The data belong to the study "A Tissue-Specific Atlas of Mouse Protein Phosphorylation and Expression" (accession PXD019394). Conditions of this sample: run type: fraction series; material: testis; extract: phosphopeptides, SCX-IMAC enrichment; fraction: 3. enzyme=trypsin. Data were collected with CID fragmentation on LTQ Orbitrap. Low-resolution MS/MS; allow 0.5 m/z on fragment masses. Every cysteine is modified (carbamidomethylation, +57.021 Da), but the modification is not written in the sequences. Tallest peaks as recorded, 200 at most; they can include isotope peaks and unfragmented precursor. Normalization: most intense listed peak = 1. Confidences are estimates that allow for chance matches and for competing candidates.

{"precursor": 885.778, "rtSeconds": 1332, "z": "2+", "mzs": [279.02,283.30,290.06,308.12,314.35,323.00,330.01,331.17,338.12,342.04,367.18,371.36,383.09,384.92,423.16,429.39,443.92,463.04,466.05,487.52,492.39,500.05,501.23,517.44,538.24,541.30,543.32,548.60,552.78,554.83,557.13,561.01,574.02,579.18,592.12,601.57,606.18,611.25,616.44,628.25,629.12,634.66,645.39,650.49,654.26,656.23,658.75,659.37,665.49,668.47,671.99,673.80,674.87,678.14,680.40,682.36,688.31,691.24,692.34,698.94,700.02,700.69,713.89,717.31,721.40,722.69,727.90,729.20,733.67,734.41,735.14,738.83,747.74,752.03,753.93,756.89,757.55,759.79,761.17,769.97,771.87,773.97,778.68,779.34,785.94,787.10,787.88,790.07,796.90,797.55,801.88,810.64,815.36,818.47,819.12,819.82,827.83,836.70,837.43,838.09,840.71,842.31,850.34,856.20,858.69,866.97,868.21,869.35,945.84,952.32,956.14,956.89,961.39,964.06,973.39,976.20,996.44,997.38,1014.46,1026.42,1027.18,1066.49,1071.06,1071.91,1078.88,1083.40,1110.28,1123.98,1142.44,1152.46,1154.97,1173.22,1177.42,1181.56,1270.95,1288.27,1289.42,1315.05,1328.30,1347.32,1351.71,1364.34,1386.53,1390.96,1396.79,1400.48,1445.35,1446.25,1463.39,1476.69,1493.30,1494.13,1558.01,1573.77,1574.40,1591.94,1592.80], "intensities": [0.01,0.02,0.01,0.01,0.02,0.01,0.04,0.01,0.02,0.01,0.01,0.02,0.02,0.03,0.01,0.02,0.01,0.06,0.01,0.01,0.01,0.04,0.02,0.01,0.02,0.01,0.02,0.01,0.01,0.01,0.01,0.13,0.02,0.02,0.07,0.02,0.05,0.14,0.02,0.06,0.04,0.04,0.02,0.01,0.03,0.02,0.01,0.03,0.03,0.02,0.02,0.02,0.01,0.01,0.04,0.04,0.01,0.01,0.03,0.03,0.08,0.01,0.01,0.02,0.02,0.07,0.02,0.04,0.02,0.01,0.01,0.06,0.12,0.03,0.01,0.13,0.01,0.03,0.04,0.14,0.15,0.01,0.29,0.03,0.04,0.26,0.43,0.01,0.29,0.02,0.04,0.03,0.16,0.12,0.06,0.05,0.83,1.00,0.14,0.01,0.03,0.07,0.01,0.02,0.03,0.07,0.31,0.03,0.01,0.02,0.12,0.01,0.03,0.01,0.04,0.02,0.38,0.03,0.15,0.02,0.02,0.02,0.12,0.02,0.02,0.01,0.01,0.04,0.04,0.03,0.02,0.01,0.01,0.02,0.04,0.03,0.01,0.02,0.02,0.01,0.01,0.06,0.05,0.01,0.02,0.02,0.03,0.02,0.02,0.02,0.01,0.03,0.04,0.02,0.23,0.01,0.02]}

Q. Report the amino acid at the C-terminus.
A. The residue is cysteine (C).

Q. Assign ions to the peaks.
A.
- y(5), 756.89
- y(7), 956.14
- y(8), 1071.06
- y(12)^2+, 771.87
- b(4), 500.05
- b(7), 815.36
- b(9), 1014.46
- b(13)^2+, 796.90
- y(6)-H3PO4, 787.10
- y(6)-H2O, 866.97
- y(11)-H3PO4, 1288.27
- b(5)-H2O, 611.25
- b(6)-H2O, 682.36
- b(8)-H2O, 868.21
- b(9)-H2O, 996.44
- b(10)-H3PO4, 1083.40
- b(12)-H2O, 1445.35
- b(13)-H2O, 1574.40
- b(13)-H3PO4^2+, 747.74
- b(13)-H2O^2+, 787.88
- precursor-H3PO4^2+, 836.70
- y(8) 13C, 1071.91
- y(11)-H3PO4 13C, 1289.42

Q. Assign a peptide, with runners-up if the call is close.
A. EVRDEADAQS(ph)S(ph)DEC (prob. 99%)

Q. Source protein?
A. DNA-directed RNA polymerase II subunit GRINL1A (Polr2m, Q6P6I6), residues 353 to 366.